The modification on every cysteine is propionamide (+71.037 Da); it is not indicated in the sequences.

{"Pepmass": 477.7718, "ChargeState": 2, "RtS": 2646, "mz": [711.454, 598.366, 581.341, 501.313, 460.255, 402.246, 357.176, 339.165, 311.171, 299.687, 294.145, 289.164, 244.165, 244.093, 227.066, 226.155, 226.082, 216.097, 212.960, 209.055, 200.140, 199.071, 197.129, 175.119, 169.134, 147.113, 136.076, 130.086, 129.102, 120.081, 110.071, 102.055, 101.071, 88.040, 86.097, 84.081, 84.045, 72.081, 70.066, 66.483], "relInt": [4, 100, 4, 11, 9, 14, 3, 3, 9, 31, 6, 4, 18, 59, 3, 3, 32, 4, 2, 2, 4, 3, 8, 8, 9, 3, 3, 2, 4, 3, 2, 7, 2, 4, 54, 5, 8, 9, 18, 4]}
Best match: ENIPVINR (99%)
Modifications: none
Formula: C41H71N13O13
Calculated mass: 953.5294 Da
Share of listed intensity explained: 82%
Protein match: Aminopeptidase N (ANPEP, P79098)
Location: 650-657
Stretches of unproven order: E1-N2
Fragment annotation: 70.066: imm P, 72.081: imm V, 84.045: imm E-H2O, 86.097: imm L/I, 102.055: a1, 169.134: int(PV-CO), 175.119: y1, 197.129: int(PV), 216.097: a2, 226.082: b2-H2O, 227.066: b2-NH3, 244.093: b2, 289.164: y2, 299.687: y5^2+, 339.165: b3-H2O, 357.176: b3, 402.246: y3, 501.313: y4, 581.341: y5-NH3, 598.366: y5, 711.454: y6

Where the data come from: The material is from Bos taurus. Cleaved with trypsin. Instrument for these spectra: Q Exactive HF.